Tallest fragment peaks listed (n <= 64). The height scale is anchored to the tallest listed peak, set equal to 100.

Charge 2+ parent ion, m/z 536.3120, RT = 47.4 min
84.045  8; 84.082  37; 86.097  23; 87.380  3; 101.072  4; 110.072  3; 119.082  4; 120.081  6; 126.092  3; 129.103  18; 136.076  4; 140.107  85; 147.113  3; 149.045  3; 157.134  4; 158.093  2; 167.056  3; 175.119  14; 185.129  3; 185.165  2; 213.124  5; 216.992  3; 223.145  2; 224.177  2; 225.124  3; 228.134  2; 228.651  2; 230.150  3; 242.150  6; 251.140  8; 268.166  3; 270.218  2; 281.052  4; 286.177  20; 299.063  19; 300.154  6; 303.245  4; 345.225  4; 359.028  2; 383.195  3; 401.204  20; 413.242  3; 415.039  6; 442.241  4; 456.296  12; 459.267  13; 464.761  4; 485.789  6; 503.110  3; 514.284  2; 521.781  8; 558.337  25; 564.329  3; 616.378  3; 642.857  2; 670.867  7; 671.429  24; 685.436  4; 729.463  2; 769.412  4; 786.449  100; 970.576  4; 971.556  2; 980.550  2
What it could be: {"TK[Propionyl]DIVNGLR": 0.90}
Formula: C46H82N14O15; Theoretical neutral mass: 1070.6084 Da; Mass error: +1.0 ppm; Protein: F-actin-capping protein subunit beta (CAPZB, P47756); Residues: 236-244; Precursor neutral mass: 1070.609 Da; Order not fixed by the main ion series: G7-L8
Fragment annotation: y7 at 786.449, y5 at 558.337, immonium L/I at 86.097, b3 at 401.204, b2 at 286.177, y1 at 175.119, y4 at 459.267, y8^2 at 485.789, int. K[Propionyl]D at 300.154, y8 at 970.576, y3 at 345.225, y4-NH3 at 442.241, b3-H2O at 383.195, b2-H2O at 268.166, int. K[Propionyl]DI at 413.242, y1-NH3 at 158.093, b4 at 514.284

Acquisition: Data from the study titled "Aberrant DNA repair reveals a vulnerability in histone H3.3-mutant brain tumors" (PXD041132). The material is from Homo sapiens. Proteolytic enzyme: trypsin. Acquisition details: instrument Q Exactive HF, fragmentation HCD.